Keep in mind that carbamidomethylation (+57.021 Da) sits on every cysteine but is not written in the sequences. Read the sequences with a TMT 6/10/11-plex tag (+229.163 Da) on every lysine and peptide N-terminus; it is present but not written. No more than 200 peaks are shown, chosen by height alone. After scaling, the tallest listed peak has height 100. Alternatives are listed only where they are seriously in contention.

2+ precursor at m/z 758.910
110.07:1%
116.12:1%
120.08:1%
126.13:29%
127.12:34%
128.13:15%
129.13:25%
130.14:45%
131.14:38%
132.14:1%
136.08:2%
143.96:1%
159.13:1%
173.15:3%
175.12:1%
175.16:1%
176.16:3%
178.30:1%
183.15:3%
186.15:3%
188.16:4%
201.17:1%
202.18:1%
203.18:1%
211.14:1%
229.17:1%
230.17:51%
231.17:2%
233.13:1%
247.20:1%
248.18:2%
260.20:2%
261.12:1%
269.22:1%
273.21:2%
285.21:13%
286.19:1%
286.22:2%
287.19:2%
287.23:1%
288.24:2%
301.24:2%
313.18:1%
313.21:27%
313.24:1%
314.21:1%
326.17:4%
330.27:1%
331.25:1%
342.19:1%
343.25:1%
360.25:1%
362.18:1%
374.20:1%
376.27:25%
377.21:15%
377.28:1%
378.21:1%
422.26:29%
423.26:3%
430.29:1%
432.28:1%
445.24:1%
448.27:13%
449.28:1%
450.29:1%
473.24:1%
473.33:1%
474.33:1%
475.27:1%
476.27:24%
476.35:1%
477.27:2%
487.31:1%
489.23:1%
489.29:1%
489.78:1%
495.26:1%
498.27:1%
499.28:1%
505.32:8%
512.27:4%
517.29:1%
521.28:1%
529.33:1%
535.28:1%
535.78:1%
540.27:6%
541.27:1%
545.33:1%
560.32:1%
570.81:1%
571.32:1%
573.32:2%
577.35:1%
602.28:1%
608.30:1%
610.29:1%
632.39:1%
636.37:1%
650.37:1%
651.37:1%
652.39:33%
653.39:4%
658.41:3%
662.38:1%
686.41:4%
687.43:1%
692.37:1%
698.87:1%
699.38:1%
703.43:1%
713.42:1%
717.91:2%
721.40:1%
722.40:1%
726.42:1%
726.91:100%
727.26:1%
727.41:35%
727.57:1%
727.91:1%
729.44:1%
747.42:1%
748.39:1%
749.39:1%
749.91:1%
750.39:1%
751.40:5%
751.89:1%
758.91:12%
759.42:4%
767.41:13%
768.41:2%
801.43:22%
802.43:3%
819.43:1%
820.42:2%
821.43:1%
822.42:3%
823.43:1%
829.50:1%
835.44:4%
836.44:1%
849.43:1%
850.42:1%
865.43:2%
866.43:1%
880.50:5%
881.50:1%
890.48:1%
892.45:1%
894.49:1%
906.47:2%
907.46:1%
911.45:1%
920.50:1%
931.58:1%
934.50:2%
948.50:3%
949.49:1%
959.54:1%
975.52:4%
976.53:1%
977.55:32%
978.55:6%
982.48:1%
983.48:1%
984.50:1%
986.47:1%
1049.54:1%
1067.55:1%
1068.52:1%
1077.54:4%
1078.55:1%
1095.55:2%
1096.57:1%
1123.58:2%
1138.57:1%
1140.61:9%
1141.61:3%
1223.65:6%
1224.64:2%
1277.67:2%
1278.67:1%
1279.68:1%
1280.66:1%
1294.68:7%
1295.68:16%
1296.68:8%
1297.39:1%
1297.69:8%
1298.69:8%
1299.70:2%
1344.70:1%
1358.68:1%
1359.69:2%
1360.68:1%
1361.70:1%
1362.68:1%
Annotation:
m/z 376.27: y1 +K
m/z 505.32: y2 +E
m/z 652.39: y3 +F
m/z 767.41: y4 +D
m/z 880.50: y5 +I
m/z 977.55: y6 +P
m/z 1140.61: y7 +Y
m/z 570.81: y7²⁺
m/z 377.21: b1 +M(ox)
m/z 540.27: b2 +Y
m/z 865.43: b5 +PID
m/z 487.31: y2-H2O
m/z 959.54: y6-H2O
m/z 1123.58: y7-NH3
m/z 476.27: b2-CH4SO
m/z 573.32: b3-CH4SO
m/z 686.41: b4-CH4SO
m/z 801.43: b5-CH4SO
m/z 948.50: b6-CH4SO
m/z 1077.54: b7-CH4SO
m/z 512.27: a2
m/z 726.91: precursor-CH4SO²⁺
m/z 749.91: precursor-H2O²⁺
m/z 758.91: precursor²⁺
m/z 326.17: PID internal
m/z 473.24: PIDF internal
m/z 602.28: PIDFE internal
m/z 120.08: Imm-F
m/z 136.08: Imm-Y
m/z 230.17: whole tag
m/z 126.13: reporter
m/z 127.12: reporter
m/z 128.13: reporter
m/z 129.13: reporter
m/z 130.14: reporter
m/z 131.14: reporter
m/z 132.14: reporter isotope
m/z 231.17: whole tag isotope
m/z 377.28: y1 isotope
m/z 378.21: b1 isotope
m/z 477.27: b2-CH4SO isotope
m/z 541.27: b2 isotope
m/z 653.39: y3 isotope
m/z 727.41: precursor-CH4SO²⁺ isotope
m/z 727.91: precursor-CH4SO²⁺ 2nd isotope
m/z 768.41: y4 isotope
m/z 802.43: b5-CH4SO isotope
m/z 866.43: b5 isotope
m/z 881.50: y5 isotope
m/z 978.55: y6 isotope
m/z 1078.55: b7-CH4SO isotope
m/z 1141.61: y7 isotope
Rank 1: M(ox)YPIDFEK
Estimated probability: 99%
Runners-up: none in contention
Modified residues: oxidation on M1 | Elemental formula: C65[13C]8H111N11[15N]2O19S | Calculated monoisotopic mass: 1515.8049 Da | Bonds covered: 7 of 7 | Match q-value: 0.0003 | Measured neutral mass: 1515.805 Da | Residues whose order the peaks leave open: none

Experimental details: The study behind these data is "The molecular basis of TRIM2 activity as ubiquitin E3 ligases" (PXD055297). The study covers Homo sapiens and Mus musculus. Sample conditions: method: TMT isobaric labelling, high pH reversed-phase fractionation, nanoLC-MS/MS DDA; fraction: fraction 3. Digestion protease: trypsin. Fragmentation | HCD.